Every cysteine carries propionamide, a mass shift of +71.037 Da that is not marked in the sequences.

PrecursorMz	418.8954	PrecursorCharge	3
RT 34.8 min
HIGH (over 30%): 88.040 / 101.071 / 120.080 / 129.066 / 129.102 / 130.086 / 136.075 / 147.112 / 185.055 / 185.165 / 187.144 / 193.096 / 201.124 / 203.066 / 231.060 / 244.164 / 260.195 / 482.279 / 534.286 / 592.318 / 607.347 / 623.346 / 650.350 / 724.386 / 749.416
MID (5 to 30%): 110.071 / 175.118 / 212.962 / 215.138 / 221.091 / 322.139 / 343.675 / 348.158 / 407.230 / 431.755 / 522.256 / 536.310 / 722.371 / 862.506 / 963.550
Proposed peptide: AGYTLVKDYPK [high]
Molecular formula: C59H91N13O17
Calculated monoisotopic mass: 1253.6656 Da
Precursor mass error: -1.0 ppm
Matched intensity: 58%
Source protein: Hemopexin (HPX, Q3SZV7)
Neutral mass: 1253.664 Da
Stretches of unproven order: none
Peak assignments: 147.112 y1, 244.164 y2, 407.230 y3, 522.256 y4, 650.350 y5, 749.416 y6, 862.506 y7, 431.755 y7 2+, 963.550 y8, 482.279 y8 2+, 592.318 y10 2+, 129.066 b2, 129.102 y1-H2O, 130.086 y1-NH3, 101.071 a2, 187.144 internal TL-CO, 193.096 internal GY-CO, 215.138 internal TL, 221.091 internal GY, 322.139 internal GYT, 88.040 Imm-D, 136.075 Imm-Y

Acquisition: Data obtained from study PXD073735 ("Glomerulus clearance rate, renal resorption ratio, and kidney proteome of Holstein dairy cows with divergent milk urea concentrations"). The analysed material came from Bos taurus. Sample details: strain: German Holstein; material: kidney cortex and medulla; medium: total mixed ration, 15% crude protein. The proteins underwent trypsin digestion. These spectra were measured on Q Exactive HF.